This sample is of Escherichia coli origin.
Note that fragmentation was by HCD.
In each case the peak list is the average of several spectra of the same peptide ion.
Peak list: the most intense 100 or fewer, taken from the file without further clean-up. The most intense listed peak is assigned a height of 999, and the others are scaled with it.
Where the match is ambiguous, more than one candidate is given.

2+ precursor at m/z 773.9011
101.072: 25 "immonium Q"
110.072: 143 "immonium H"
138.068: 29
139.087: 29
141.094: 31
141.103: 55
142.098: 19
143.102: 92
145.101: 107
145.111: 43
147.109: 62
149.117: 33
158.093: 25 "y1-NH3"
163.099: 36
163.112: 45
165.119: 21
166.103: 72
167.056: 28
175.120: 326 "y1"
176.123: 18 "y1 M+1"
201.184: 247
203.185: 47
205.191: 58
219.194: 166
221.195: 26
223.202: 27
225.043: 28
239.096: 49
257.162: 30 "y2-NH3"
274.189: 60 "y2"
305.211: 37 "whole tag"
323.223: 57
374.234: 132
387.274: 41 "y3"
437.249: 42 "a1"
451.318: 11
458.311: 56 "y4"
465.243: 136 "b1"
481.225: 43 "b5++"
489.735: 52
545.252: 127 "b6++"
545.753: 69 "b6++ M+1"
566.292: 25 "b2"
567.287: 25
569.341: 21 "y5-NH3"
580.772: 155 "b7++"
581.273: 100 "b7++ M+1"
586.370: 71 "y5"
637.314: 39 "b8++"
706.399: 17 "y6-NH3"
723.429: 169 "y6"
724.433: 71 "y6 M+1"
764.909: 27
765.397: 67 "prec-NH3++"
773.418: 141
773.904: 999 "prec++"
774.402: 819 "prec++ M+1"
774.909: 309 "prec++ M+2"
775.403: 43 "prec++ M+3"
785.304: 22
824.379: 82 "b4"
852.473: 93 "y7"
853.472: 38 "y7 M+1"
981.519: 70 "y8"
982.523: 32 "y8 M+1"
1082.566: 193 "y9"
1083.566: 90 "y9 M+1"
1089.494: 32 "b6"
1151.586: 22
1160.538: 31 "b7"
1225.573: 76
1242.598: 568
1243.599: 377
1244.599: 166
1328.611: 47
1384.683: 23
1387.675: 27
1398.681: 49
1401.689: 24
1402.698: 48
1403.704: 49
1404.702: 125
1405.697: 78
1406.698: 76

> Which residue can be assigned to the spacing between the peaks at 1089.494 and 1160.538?
The gap equals 71.044 and corresponds to alanine (A), which has a residue mass of 71.037.

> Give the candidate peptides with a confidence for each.
[+304.2054]-C[+57.0215]TEEHQAIVR - 99%

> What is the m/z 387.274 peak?
What appears at m/z 387.274 is y3, namely the last 3 residues (IVR), charge 1+.

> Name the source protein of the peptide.
Uncharacterized protein YggL (yggL, P38521), residues 77 to 86.

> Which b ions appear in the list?
b1, b2, b4, b5, b6, b7 and b8.